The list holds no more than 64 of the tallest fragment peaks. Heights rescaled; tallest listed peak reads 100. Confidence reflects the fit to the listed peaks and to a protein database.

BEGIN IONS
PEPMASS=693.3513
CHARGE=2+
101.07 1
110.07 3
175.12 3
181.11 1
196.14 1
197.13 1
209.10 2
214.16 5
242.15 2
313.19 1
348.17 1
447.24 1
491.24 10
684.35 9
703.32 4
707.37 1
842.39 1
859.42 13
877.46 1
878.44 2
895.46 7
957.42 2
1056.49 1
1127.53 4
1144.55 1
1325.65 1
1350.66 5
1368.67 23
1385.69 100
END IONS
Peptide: QIAVDRPDMQGR, probability 99%
Formula: C56H96N20O19S
Theoretical neutral mass: 1384.6881 Da
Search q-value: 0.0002
From protein: ATP-dependent zinc metalloprotease FtsH (ftsH1, A0ABY3Z1S7)
Taxon: Streptomyces rimosus
Observed mass: 1384.688 Da
Stretches of unproven order: Q1-I2, V4-D5, P7-D8, M9-G11
Assignments:
a1	101.07
y1	175.12
a2	214.16
b2	242.15
b3	313.19
y4	491.24
p-18(2+)	684.35
y6	703.32
y7-17	842.39
y7	859.42
b8-18	877.46
b8-17	878.44
b8	895.46
y8-17	957.42
y9-17	1056.49
y10-17	1127.53
y10	1144.55
p	1385.69

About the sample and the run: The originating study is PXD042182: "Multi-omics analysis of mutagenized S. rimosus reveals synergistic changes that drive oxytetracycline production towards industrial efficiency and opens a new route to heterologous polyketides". Sample organism: Streptomyces rimosus subsp. rimosus. Conditions of this sample: material: cells. Proteins were subjected to digestion with trypsin. The instrument in this experiment was Q Exactive HF. These are deconvoluted peaks, so an ion of higher charge, the precursor included, can appear at its 1+ m/z.